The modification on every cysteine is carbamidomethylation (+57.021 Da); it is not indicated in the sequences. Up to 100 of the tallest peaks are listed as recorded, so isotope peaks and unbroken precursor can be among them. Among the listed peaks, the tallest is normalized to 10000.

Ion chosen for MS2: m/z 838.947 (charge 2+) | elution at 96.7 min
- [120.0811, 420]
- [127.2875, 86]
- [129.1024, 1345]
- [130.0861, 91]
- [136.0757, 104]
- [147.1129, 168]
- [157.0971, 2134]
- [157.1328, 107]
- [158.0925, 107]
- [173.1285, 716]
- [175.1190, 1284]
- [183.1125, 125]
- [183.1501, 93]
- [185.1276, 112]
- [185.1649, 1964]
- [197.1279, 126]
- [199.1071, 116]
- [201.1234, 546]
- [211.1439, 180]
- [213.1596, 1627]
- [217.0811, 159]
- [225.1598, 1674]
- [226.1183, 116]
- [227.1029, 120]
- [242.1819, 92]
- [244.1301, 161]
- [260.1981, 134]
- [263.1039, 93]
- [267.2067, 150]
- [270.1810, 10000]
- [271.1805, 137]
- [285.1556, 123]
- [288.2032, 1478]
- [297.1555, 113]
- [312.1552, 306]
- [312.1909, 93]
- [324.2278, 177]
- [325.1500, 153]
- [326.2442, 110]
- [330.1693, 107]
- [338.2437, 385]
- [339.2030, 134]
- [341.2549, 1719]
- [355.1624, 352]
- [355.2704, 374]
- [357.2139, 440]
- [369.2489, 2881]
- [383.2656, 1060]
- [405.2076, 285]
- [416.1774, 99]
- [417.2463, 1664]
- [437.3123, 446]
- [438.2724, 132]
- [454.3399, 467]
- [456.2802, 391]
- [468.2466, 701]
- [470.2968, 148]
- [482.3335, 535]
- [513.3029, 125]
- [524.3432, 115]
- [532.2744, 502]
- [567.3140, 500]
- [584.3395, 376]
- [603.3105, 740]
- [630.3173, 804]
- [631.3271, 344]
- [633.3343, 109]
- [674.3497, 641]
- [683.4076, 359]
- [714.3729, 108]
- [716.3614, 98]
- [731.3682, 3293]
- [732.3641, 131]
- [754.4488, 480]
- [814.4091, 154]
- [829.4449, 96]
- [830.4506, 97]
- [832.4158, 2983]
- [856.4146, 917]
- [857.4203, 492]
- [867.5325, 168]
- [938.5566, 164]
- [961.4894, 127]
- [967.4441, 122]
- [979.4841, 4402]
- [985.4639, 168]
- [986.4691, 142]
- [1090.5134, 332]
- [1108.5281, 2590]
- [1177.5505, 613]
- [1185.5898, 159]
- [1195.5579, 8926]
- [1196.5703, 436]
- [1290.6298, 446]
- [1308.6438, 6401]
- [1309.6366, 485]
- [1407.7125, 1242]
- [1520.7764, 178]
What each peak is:
120.0811	immonium F
129.1024	a_2
157.0971	b_2
158.0925	y_1-NH3
173.1285	int LS-CO
175.1190	y_1
183.1125	int LS-H2O
185.1649	int VL-CO
201.1234	int LS
213.1596	int VL
217.0811	int SE
270.1810	b_3
288.2032	y_2
326.2442	int LVL
341.2549	a_4
369.2489	b_4
417.2463	y_3
454.3399	a_5
482.3335	b_5
532.2744	y_4
603.3105	y_5
674.3497	y_6
731.3682	y_7
814.4091	y_8-H2O
832.4158	y_8
979.4841	y_9
1090.5134	y_10-H2O
1108.5281	y_10
1177.5505	y_11-H2O
1195.5579	y_11
1196.5703	y_11 iso1
1290.6298	y_12-H2O
1308.6438	y_12
1309.6366	y_12 iso1
1407.7125	y_13
Call: GVLVLSEFTGAADELR (99%)
PTMs: none
Bond coverage: 14 of 15

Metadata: The sample derives from Microbacterium sp. Sample conditions: strain: HG3. Digestion enzyme: trypsin. Mass spectrometer: Q Exactive HF.